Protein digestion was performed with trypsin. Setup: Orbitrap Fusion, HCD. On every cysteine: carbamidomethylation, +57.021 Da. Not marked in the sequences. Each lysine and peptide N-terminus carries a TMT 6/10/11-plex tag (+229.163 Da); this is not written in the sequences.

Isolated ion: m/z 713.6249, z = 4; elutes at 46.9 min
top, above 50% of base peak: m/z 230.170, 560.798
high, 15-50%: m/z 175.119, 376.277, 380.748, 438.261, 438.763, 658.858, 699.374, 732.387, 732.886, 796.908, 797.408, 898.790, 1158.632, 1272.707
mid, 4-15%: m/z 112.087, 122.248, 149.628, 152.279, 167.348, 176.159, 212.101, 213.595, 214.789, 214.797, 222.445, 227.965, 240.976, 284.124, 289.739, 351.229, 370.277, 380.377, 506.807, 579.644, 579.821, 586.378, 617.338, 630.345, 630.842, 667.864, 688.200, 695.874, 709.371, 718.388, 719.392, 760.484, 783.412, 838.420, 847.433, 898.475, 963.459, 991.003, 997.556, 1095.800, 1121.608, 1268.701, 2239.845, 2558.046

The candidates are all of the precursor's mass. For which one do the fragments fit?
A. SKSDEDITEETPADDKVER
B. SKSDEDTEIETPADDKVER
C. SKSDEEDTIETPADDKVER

A, peptide SKSDEDITEETPADDKVER. Totals of matched b and y ions: 14 for A, 12 for B and 11 for C.

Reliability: 0.99
Ions assigned:
| m/z | ion |
|---|---|
| 560.798 | b6 2+ |
| 230.170 | whole tag |
| 438.763 | b4 2+ |
| 175.119 | y1 |
| 438.261 | y5 2+ |
| 1158.632 | y8 |
| 732.886 | b9 2+ isotope |
| 732.387 | b9 2+ |
| 797.408 | b10 2+ isotope |
| 380.748 | y4 2+ |
| 658.858 | b8-H2O 2+ |
| 796.908 | b10 2+ |
| 617.338 | b7 2+ |
| 579.821 | y8 2+ |
| 630.842 | y9 2+ isotope |
| 667.864 | b8 2+ |
| 630.345 | y9 2+ |
| 586.378 | internal KVE |
| 760.484 | y4 |
| 709.371 | p-NH3 4+ |
| 284.124 | internal PAD |
| 112.087 | immonium R-NH3 |
| 847.433 | b11 2+ |
| 838.420 | b11-H2O 2+ |